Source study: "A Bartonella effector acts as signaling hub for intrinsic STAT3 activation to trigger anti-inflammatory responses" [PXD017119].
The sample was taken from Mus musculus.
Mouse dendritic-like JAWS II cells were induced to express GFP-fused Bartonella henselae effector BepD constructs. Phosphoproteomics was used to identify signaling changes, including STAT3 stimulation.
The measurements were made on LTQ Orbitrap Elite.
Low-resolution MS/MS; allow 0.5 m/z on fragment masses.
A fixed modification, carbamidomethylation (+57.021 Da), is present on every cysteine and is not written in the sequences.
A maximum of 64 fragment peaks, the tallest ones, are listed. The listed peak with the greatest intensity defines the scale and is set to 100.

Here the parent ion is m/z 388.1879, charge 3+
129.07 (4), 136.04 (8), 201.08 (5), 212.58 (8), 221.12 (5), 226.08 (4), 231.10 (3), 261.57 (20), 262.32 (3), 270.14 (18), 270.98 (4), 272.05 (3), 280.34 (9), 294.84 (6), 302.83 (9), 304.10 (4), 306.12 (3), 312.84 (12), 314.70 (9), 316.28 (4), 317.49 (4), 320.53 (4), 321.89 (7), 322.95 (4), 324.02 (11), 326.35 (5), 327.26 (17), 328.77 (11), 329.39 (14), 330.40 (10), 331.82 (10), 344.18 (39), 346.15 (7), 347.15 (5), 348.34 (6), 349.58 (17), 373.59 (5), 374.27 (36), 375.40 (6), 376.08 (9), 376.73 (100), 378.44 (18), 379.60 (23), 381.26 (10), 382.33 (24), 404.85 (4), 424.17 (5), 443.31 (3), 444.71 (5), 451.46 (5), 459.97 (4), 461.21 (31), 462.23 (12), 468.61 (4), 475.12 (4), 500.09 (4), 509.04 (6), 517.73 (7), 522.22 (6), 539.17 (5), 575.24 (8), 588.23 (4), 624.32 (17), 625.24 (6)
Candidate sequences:
- KKS(+79.97)DYSLNK - 99%
Modifications: phosphorylation on S3 | Formula: C47H80N13O19P | Theoretical neutral mass: 1161.5431 Da | Precursor error: -1.1 ppm | Explained intensity: 31% | Protein: Syndetin (Vps50, Q8CI71) | Protein positions: 593-601 | Organism: Mus musculus | Neutral mass: 1161.542 Da | Residues whose order the peaks leave open: K1-S3, L7-K9
Identified fragments: 136.04 (immonium Y); 212.58 (b3++); 221.12 (b4-H3PO4++); 270.14 (b4++); 302.83 (b5-H3PO4++); 312.84 (y5++); 346.15 (b6-H3PO4++); 374.27 (y3); 375.40 (y3 13C); 382.33 (precursor-H2O+++); 424.17 (b3); 459.97 (b8-H3PO4++); 461.21 (y4); 462.23 (y4 13C); 539.17 (b4); 624.32 (y5); 625.24 (y5 13C)